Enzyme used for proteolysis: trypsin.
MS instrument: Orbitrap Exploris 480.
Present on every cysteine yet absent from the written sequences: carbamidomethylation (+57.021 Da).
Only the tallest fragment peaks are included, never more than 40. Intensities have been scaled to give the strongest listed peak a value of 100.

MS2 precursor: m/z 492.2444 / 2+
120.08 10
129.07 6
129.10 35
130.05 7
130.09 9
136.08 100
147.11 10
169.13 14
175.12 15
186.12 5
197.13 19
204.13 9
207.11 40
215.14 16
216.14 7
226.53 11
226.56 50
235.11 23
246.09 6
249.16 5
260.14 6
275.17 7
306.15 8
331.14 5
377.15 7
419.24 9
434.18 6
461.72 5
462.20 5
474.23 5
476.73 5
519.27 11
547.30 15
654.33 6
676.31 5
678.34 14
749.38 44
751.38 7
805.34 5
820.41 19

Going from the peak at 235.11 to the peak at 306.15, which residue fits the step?
A residue mass of 71.04, that of alanine (A), matches the observed gap of 71.04.

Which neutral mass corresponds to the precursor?
The neutral mass is 982.474 Da, from (m/z − 1.00728) × 2.

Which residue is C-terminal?
Arginine [R].

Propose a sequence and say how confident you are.
YAAMQMIR, 99%

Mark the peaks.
[(136.08, "imm Y"), (749.38, "y6+"), (207.11, "a2+"), (235.11, "b2+"), (820.41, "y7+"), (547.30, "y4+"), (175.12, "y1+"), (678.34, "y5+"), (419.24, "y3+"), (306.15, "b3+"), (331.14, "internal AMQ")]

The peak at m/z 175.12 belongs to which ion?
The peak at m/z 175.12 is y1+: the last residue (R), charge 1+.

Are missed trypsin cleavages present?
None.